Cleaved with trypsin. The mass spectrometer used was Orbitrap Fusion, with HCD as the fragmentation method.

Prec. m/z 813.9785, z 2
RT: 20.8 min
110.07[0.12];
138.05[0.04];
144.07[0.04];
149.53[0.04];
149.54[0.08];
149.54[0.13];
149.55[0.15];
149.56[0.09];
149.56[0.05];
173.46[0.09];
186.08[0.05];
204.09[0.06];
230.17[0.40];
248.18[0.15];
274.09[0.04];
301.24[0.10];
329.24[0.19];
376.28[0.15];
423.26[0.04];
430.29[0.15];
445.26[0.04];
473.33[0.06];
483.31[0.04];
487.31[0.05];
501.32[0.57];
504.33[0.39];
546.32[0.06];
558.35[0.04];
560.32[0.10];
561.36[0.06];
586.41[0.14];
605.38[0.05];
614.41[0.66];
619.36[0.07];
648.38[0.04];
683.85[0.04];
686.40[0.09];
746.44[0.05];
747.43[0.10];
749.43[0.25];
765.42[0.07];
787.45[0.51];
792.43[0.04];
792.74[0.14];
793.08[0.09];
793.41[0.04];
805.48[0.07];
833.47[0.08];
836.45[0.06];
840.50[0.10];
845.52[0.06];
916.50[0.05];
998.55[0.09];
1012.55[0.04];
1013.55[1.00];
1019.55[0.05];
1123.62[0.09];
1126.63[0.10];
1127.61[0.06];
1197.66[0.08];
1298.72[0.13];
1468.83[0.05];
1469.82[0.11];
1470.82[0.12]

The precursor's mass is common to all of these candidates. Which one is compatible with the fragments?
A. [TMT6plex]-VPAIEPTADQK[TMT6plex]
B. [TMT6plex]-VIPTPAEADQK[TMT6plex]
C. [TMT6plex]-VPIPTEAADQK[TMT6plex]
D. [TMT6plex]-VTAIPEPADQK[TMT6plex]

[TMT6plex]-VTAIPEPADQK[TMT6plex], labeled D. Matches among the b and y ions: 6 for A, 6 for B, 6 for C and 15 for D.

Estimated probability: 99%
Peak assignments:
y1	376.28
y2	504.33
y3	619.36
y5	787.45
y6	916.50
y7	1013.55
y8	1126.63
y9	1197.66
y10	1298.72
b1	329.24
b2	430.29
b3	501.32
b4	614.41
b6	840.50
b9	1123.62
y2-NH3	487.31
b3-H2O	483.31
a1	301.24
a3	473.33
a4	586.41
tag ion	230.17